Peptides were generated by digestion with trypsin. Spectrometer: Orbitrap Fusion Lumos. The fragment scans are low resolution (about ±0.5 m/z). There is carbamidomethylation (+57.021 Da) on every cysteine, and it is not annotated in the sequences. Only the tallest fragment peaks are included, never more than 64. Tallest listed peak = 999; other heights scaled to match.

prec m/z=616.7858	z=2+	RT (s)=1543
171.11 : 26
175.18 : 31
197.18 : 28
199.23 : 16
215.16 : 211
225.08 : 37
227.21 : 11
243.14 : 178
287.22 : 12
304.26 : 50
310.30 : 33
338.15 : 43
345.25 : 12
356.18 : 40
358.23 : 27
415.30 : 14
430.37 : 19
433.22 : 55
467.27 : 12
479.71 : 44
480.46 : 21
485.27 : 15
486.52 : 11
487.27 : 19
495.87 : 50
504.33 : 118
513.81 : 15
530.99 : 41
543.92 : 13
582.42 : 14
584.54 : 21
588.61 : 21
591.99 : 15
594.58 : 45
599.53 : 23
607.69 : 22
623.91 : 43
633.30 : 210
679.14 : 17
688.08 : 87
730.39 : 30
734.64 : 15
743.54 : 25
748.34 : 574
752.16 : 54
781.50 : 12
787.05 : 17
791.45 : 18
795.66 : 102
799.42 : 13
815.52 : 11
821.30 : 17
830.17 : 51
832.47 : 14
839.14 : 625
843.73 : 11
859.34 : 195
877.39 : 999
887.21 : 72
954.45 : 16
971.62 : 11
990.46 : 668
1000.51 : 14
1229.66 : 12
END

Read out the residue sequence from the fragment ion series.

The precursor is at m/z 616.7858, its charge is 2+, and its neutral mass is 1231.557 Da.

For the y series, read from the C-terminus and start from water plus a proton (19.018):
y1 175.18: +156.16 = R
y2 304.26: +129.08 = E
y3 433.22: +128.96 = E
y4 504.33: +71.11 = A
y5 633.30: +128.97 = E
y6 748.34: +115.04 = D
y7 877.39: +129.05 = E
y8 990.46: +113.07 = L/I
From the final y ion to the whole peptide (MH+): 242.10 = a gap that fits E + L/I, or K/Q + N (order open)

Starting from a proton (1.007), the b series reads from the N-terminus:
b2 243.14: +242.13 = a gap that fits E + L/I, or K/Q + N (order open)
b3 356.18: +113.04 = L/I

Combined: [242.13 Da]LEDEAEER. These steps give only the mass of each gap. I and L are not distinguished.

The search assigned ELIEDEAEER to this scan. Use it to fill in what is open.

- EL: calculated 242.127, observed 242.13
Calculated mass 1231.557 Da; observed 1231.557 Da.

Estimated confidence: 99%
What each peak is: 175.18 (y1 +R), 304.26 (y2 +E), 433.22 (y3 +E), 504.33 (y4 +A), 633.30 (y5 +E), 748.34 (y6 +D), 877.39 (y7 +E), 990.46 (y8 +I), 495.87 (y8++), 243.14 (b2 +EL), 356.18 (b3 +I), 730.39 (y6-H2O), 859.34 (y7-H2O), 225.08 (b2-H2O), 338.15 (b3-H2O), 215.16 (a2)